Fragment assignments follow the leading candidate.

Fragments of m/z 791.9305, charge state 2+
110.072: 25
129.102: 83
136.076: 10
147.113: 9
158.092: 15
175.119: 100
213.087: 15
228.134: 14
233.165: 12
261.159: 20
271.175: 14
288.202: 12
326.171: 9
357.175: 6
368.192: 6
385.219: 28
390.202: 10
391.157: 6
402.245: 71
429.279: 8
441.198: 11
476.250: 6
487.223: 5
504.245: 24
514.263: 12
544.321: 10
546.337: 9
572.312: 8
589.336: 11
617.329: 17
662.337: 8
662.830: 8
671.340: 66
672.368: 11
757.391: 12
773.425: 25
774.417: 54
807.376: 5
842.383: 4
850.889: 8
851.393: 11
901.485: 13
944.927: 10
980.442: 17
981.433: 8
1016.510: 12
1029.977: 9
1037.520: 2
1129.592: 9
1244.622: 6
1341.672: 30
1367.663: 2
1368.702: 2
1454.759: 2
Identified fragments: 158.092 (y(1)-NH3) | 175.119 (y(1)) | 326.171 (int. LPD) | 357.175 (int. LDQ) | 441.198 (int. PDLD) | 544.321 (y(5)) | 662.337 (y(12)-H2O^2) | 662.830 (y(12)-NH3^2) | 671.340 (y(12)^2) | 773.425 (y(7)) | 901.485 (y(8)) | 1016.510 (y(9)) | 1129.592 (y(10)) | 1244.622 (y(11)) | 1341.672 (y(12)) | 1454.759 (y(13))
Likeliest peptide: KLPDLDQTQGALQR
How sure: 98%
Alternatives: none
Modifications: none
Formula: C67H115N21O23
Theoretical neutral mass: 1581.8475 Da
Mass error: -0.6 ppm
Matched intensity: 36%
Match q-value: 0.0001
Protein: WD repeat-containing protein 74 (Wdr74, Q8VCG3)
Position in protein: 359-372
Neutral mass: 1581.846 Da

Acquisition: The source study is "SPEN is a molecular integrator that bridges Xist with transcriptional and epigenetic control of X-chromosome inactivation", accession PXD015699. Origin (species): Mus musculus. Experimental condition: material: nuclear extract; extract: GFP-trap immunoprecipitate. enzyme=trypsin. Instrument: Q Exactive HF-X, HCD.